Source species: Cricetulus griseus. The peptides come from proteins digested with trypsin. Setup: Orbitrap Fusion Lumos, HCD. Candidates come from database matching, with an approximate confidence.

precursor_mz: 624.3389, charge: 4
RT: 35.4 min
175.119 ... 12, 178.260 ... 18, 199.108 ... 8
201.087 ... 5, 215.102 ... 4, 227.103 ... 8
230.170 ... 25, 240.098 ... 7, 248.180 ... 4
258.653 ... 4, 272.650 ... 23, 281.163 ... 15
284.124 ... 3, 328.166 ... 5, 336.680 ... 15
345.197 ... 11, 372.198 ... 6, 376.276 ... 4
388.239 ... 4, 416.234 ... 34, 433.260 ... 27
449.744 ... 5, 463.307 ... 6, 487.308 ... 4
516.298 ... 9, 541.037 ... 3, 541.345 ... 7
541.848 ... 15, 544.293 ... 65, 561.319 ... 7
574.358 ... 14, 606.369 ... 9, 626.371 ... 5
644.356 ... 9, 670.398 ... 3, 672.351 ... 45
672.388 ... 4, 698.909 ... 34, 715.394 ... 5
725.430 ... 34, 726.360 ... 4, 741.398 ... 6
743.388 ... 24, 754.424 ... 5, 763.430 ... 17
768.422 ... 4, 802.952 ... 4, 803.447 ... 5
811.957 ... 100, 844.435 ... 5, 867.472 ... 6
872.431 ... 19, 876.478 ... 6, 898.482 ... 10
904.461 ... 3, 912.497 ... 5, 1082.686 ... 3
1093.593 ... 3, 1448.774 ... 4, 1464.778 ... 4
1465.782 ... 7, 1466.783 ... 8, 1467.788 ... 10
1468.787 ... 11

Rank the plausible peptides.
1. [TMT6plex]-DAQQAEPEGQEK[TMT6plex]PSPAVVR (0.99)

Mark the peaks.
y13(2+)	811.957
b3	544.293
b4	672.351
y7	725.430
y11(2+)	698.909
b2	416.234
cleaved tag	230.170
b5	743.388
b6	872.431
y12(2+)	763.430
y8(2+)	541.848
y1	175.119
b1	345.197
internal-PEGQEK[TMT6plex]	898.482
y9(2+)	606.369
a4	644.356
a3	516.298
internal-EP	227.103
internal-EP-CO	199.108
y5	541.345
y14-H2O(2+)	867.472
y14(2+)	876.478
y12-H2O(2+)	754.424
y13-NH3(2+)	803.447
internal-AE	201.087
a5	715.394
a6	844.435
internal-EK[TMT6plex]	487.308
a2	388.239
internal-GQEK[TMT6plex]	672.388
y13-H2O(2+)	802.952
b5-NH3	726.360
y10(2+)	670.398
internal-PEG	284.124
y8	1082.686

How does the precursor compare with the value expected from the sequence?
Referenced to the computed m/z of 624.3380, the error is +1.4 ppm.

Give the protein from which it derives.
Protein PRRC2C isoform X2 (Prrc2c, A0A9J7JSD1), residues 2100 to 2118.

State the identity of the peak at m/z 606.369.
m/z 606.369 = y9(2+); the last 9 residues (EKPSPAVVR), charge 2+.